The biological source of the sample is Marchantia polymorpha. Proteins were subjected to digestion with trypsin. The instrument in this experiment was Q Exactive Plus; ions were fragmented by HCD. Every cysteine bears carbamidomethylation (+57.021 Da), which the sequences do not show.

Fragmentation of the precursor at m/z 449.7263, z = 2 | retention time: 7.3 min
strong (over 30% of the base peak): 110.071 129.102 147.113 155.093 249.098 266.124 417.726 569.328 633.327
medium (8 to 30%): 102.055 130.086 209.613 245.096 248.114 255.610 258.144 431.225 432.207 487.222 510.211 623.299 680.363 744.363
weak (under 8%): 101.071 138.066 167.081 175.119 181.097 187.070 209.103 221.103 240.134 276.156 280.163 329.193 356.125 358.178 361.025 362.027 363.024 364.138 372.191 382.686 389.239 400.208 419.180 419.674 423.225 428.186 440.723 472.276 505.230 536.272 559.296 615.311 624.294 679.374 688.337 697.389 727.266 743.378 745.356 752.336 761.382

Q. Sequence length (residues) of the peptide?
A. 7 residues.

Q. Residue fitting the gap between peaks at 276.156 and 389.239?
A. Measured gap 113.083 versus residue mass 113.084: a match to leucine or isoleucine (L/I).

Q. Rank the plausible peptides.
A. HQPM(+15.99)LEK
Match confidence: very strong, 99%
Alternative assignments: nothing close

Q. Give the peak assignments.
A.
mz,ion
101.071,Q immonium
102.055,E immonium
110.071,H immonium
129.102,y1-18
130.086,y1-17
147.113,y1
245.096,internal PM(+15.99)
248.114,b2-18
249.098,b2-17
255.610,b4^2
258.144,y2-18
266.124,b2
276.156,y2
358.178,internal PM(+15.99)L
372.191,y6-18^2
389.239,y3
417.726,p-64^2
440.723,p-18^2
472.276,y4-64
487.222,internal PM(+15.99)LE
510.211,b4
536.272,y4
559.296,b5-64
569.328,y5-64
615.311,y5-18
623.299,b5
633.327,y5
688.337,b6-64
697.389,y6-64
743.378,y6-18
744.363,y6-17
752.336,b6
761.382,y6

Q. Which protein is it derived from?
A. Coatomer subunit gamma (AXG93_2839s1150, A0A176VDS9), residues 591 to 597.